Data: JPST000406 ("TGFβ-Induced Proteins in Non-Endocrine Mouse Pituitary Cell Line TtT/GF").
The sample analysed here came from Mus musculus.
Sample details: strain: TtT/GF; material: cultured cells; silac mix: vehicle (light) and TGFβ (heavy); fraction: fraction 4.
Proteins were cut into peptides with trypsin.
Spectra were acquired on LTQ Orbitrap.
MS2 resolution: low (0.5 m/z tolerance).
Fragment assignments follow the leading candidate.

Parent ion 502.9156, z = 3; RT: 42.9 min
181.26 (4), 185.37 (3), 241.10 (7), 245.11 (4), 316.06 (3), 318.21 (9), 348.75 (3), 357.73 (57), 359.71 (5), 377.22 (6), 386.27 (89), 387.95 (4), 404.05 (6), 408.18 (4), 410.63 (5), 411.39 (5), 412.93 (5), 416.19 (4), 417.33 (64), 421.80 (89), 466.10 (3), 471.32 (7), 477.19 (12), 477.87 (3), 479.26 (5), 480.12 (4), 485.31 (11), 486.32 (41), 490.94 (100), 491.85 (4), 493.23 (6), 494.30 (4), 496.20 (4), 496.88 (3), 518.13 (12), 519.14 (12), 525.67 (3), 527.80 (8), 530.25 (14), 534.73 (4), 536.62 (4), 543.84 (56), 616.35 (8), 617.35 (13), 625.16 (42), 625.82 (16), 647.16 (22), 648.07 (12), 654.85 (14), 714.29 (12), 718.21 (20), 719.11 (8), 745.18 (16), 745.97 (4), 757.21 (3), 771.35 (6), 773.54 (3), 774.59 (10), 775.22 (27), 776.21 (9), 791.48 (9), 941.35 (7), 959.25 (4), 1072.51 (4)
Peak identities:
181.26  y_1 +R(+6)
318.21  y_2 +H
417.33  y_3 +V
530.25  y_4 +I
617.35  y_5 +S
714.29  y_6 +P
357.73  y_6²⁺
771.35  y_7 +G
386.27  y_7²⁺
421.80  y_8²⁺ +A
486.32  y_9²⁺ +E
543.84  y_10²⁺ +D
625.16  y_11²⁺ +Y
477.19  y_9-H2O²⁺
616.35  y_11-H2O²⁺
241.10  b_2-NH3
404.05  b_3-NH3
518.13  b_4-H2O
519.14  b_4-NH3
647.16  b_5-H2O
718.21  b_6-H2O
775.22  b_7-H2O
654.85  b_12-H2O²⁺
648.07  b_5-H2O 13C
719.11  b_6-H2O 13C
776.21  b_7-H2O 13C
Match: QEYDEAGPSIVHR(+6) (0.99)
Monoisotopic mass: 1505.7206 Da | Precursor mass error: +2.9 ppm | Measured neutral mass: 1505.725 Da | Order not fixed by the main ion series: Q1-E2